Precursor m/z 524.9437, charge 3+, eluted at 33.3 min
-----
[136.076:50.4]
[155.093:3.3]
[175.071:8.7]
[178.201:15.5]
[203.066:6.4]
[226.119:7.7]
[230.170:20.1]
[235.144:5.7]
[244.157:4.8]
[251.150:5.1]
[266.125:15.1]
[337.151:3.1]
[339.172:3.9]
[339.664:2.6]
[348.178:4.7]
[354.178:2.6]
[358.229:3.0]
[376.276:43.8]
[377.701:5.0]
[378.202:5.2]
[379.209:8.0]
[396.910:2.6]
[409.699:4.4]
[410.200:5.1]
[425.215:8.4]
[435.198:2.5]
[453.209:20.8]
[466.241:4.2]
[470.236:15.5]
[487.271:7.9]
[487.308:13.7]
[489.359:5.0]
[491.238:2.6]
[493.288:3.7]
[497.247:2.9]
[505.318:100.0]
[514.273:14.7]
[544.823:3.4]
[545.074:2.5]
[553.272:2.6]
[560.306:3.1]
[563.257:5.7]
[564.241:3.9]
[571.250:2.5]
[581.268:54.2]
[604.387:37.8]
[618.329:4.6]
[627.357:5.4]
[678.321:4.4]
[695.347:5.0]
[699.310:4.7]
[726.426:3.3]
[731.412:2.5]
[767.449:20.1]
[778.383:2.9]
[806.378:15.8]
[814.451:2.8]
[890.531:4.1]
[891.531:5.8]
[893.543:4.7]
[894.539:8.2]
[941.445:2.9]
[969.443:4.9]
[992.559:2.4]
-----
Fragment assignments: 376.28 -> y1, 505.32 -> y2, 604.39 -> y3, 767.45 -> y4, 992.56 -> y6, 203.07 -> b2, 453.21 -> b4, 581.27 -> b5, 678.32 -> b6, 339.66 -> b6(2+), 806.38 -> b7, 969.44 -> b8, 487.31 -> y2-H2O, 244.16 -> y2-H2O(2+), 435.20 -> b4-H2O, 563.26 -> b5-H2O, 564.24 -> b5-NH3, 175.07 -> a2, 425.22 -> a4, 553.27 -> a5, 778.38 -> a7, 941.45 -> a8, 226.12 -> internal-QP, 251.15 -> internal-LH, 266.13 -> internal-HQ, 354.18 -> internal-QPQ, 379.21 -> internal-LHQ, 466.24 -> internal-SLHQ, 491.24 -> internal-HQPQ, 136.08 -> Y immonium, 230.17 -> whole tag
Proposed peptides:
#1 DSLHQPQYVEK[TMT6plex], firm
Molecular formula: C67[13C]4H110N17[15N]O22 | Calculated mass: 1571.8147 Da | Precursor mass error: -3.4 ppm | Cleavages seen: 8 of 10

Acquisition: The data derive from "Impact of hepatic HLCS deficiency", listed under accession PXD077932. Taxonomy: Mus musculus. The sample: run type: fraction series; material: liver; genotype: Hlcs floxed; time: 24 h fasted; tmt mix: eGFP-injected control and iCre-injected Hlcs liver knockout; fraction: 7. Protein digestion was performed with trypsin. MS2 spectra: HCD, acquired on Orbitrap Fusion Lumos.